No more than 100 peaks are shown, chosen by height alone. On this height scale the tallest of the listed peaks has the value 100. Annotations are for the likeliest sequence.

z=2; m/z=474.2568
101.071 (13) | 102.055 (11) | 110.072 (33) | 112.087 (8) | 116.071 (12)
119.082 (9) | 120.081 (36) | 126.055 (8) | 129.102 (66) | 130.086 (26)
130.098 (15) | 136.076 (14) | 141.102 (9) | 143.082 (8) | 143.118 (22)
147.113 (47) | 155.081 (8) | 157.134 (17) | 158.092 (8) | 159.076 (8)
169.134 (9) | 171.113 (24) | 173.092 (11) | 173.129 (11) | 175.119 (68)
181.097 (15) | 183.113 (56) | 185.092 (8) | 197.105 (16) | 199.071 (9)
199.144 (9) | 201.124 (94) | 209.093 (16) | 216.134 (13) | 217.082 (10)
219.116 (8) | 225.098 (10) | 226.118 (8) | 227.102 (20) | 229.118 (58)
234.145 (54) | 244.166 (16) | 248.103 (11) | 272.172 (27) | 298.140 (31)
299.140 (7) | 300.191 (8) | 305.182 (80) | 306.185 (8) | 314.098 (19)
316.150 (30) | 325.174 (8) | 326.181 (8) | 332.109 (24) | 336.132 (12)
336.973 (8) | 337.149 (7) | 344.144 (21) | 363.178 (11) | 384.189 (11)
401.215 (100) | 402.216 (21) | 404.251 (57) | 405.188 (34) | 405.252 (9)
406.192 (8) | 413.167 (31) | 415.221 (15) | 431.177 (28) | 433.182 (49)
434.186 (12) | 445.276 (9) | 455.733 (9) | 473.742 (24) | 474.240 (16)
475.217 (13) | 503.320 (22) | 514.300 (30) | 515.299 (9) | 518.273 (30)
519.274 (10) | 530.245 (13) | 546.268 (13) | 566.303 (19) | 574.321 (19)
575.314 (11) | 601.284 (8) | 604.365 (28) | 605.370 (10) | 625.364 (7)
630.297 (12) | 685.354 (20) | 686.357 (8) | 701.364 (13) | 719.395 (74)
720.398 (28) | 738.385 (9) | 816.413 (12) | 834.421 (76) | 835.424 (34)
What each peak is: 147.11 = y1 +K, 234.15 = y2 +S, 305.18 = y3 +A, 404.25 = y4 +V, 503.32 = y5 +V, 604.37 = y6 +T, 719.40 = y7 +D, 834.42 = y8 +D, 229.12 = b2 +LD, 344.14 = b3 +D, 129.10 = y1-H2O, 130.09 = y1-NH3, 216.13 = y2-H2O, 816.41 = y8-H2O, 201.12 = a2, 316.15 = a3, 300.19 = TVV internal, 314.10 = DDT-H2O internal, 332.11 = DDT internal, 415.22 = DTVV internal, 431.18 = DDTV internal, 306.19 = y3 iso1, 405.25 = y4 iso1, 605.37 = y6 iso1, 720.40 = y7 iso1, 835.42 = y8 iso1
Interpretation: LDDTVVASK - 99%
Formula: C40H70N10O16
Calculated monoisotopic mass: 946.4971 Da
Share of listed intensity explained: 43%
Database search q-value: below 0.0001
Protein match: Exosome complex component RRP40 (Rrp40, Q8IPX7)
Precursor neutral mass: 946.499 Da
Residues whose order the peaks leave open: none

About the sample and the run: Sample: Drosophila melanogaster. Protease: trypsin. Fragmentation was carried out by HCD, with Q Exactive as the instrument.